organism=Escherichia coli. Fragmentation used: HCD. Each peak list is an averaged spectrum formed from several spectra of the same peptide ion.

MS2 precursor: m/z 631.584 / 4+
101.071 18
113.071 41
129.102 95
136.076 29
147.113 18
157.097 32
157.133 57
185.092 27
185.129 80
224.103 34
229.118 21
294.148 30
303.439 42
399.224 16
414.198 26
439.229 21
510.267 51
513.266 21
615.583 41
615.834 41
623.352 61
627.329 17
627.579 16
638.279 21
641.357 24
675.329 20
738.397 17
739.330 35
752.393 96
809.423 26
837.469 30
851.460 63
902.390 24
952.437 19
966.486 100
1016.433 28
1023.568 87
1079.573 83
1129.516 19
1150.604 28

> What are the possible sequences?
PSTQVGQKVLDKILNYTNTEM(+15.99)K (prob. 99%)

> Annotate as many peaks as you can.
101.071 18 imm Q
113.071 41 ?
129.102 95 y1-H2O
136.076 29 imm Y
147.113 18 y1
157.097 32 a2
157.133 57 ?
185.092 27 b2
185.129 80 ?
224.103 34 ?
229.118 21 ?
294.148 30 y2
303.439 42 ?
399.224 16 ?
414.198 26 b4
439.229 21 ?
510.267 51 ?
513.266 21 b5
615.583 41 precursor-CH4SO^4
615.834 41 precursor-CH4SO^4 13C
623.352 61 ?
627.329 17 precursor-NH3^4
627.579 16 precursor-NH3^4 13C
638.279 21 y5
641.357 24 b12^2
675.329 20 y6-CH4SO
738.397 17 ?
739.330 35 y6
752.393 96 ?
809.423 26 y21^3
837.469 30 ?
851.460 63 ?
902.390 24 y7
952.437 19 y8-CH4SO
966.486 100 ?
1016.433 28 y8
1023.568 87 ?
1079.573 83 ?
1129.516 19 y9
1150.604 28 ?

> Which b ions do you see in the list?
b2, b4, b5 and b12.